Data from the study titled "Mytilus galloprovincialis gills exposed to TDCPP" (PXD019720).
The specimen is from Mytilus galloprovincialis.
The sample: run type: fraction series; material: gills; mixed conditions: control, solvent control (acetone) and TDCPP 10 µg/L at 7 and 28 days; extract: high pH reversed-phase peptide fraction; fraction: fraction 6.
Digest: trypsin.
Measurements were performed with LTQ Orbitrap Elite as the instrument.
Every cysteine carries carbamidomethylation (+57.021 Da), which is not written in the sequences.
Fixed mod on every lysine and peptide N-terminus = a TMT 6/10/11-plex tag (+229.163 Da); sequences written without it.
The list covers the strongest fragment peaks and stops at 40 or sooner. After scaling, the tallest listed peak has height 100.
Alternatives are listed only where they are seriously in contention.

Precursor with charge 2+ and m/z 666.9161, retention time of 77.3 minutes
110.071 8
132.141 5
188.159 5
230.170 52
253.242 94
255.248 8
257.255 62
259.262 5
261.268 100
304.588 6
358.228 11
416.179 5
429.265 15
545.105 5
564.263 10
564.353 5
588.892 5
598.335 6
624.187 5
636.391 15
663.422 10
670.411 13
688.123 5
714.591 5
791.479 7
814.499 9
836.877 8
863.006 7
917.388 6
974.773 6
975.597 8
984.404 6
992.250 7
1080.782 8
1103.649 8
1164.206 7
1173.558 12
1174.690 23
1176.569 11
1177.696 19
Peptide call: QALQVTKS
Reliability: very likely
PTMs: only the fixed ones
Chemical formula: C53[13C]8H107N13[15N]2O17
Theoretical neutral mass: 1331.8178 Da
Precursor error: -0.1 ppm
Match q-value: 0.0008
Neutral mass: 1331.818 Da
Residues the ladder does not order: T6-S8
Peak labels:
564.353,y3
663.422,y4
791.479,y5
975.597,y7
358.228,b1
429.265,b2
670.411,b4
230.170,whole tag